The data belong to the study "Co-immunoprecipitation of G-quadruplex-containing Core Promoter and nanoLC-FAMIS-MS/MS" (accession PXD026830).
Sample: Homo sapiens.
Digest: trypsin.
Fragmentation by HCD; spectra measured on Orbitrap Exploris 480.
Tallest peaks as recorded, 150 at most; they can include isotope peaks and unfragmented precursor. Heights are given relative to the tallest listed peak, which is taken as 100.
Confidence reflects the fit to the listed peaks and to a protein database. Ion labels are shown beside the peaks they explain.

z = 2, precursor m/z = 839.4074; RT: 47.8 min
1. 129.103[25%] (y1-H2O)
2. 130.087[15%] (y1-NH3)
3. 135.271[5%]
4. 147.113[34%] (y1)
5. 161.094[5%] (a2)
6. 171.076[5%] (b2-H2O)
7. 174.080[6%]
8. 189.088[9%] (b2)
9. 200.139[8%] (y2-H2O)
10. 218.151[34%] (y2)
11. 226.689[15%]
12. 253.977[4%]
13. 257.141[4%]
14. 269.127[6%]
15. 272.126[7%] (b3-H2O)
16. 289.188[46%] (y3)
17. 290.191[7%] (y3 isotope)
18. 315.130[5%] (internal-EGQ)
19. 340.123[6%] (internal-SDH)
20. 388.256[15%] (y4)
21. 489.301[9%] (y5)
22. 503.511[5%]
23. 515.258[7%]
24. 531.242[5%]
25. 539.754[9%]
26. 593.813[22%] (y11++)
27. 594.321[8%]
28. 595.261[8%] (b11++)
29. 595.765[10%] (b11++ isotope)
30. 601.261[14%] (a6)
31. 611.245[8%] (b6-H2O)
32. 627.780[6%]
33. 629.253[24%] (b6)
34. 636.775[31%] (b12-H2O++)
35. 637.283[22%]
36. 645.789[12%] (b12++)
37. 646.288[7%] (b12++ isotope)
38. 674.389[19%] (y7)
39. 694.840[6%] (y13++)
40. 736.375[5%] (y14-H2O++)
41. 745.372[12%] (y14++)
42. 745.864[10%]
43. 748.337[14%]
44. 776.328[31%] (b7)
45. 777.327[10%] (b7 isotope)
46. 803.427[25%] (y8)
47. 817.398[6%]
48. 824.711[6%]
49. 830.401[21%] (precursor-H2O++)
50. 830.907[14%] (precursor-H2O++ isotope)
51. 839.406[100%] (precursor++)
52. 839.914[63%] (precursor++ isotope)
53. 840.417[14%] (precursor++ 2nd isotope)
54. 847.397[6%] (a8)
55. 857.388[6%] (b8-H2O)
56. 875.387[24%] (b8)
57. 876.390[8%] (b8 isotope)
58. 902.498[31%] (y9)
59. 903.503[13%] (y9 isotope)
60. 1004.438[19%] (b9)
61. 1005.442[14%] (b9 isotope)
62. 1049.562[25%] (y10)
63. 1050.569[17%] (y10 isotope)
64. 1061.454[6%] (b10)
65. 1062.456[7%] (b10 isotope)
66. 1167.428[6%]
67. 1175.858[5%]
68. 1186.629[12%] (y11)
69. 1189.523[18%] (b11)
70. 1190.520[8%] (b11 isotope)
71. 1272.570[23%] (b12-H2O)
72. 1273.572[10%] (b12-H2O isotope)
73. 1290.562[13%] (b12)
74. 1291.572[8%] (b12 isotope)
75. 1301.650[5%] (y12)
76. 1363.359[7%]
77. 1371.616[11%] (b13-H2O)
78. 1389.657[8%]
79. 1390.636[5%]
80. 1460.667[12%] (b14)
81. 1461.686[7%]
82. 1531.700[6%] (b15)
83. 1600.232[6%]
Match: TSTSDHFVEGQTVAAK [0.99]
Chemical formula: C71H112N20O27
Matched intensity: 84%
Cleavages seen: 14 of 15
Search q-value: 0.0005
From protein: Protein RRP5 homolog (PDCD11, Q14690)
Protein positions: 767-782
Protein's organism: Homo sapiens
Specificity: one end was not made by the enzyme
Order not shown by the fragments: T1-S2